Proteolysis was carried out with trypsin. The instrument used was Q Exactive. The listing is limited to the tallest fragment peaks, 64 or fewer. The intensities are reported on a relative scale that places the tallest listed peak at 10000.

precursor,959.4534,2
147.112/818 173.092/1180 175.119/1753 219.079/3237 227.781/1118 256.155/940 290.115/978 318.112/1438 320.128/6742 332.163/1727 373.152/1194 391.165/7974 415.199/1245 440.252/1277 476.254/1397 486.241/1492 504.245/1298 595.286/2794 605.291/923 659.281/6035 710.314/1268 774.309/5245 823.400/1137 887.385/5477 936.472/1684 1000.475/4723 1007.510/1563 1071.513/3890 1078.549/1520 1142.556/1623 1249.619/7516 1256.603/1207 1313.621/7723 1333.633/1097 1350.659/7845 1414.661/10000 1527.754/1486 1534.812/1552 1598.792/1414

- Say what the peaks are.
  * 175.119 = y1
* 659.281 = y5
* 774.309 = y6
* 887.385 = y7
* 1000.475 = y8
* 1071.513 = y9
* 1142.556 = y10
* 1256.603 = y11
* 1313.621 = y12
* 1414.661 = y13
* 1527.754 = y14
* 1598.792 = y15
* 173.092 = b2
* 320.128 = b3
* 391.165 = b4
* 504.245 = b5
* 605.291 = b6
* 595.286 = y5-CH4SO
* 710.314 = y6-CH4SO
* 823.400 = y7-CH4SO
* 1078.549 = y10-CH4SO
* 1249.619 = y12-CH4SO
* 1350.659 = y13-CH4SO
* 373.152 = b4-H2O
* 440.252 = b5-CH4SO
* 486.241 = b5-H2O
* 476.254 = a5
* 219.079 = internal AM(ox)
* 290.115 = internal AM(ox)A
* 332.163 = internal M(ox)AL

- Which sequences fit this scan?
  TAM(ox)ALTGNAALLDSSYM(ox)R
Estimated confidence: almost certain, 99%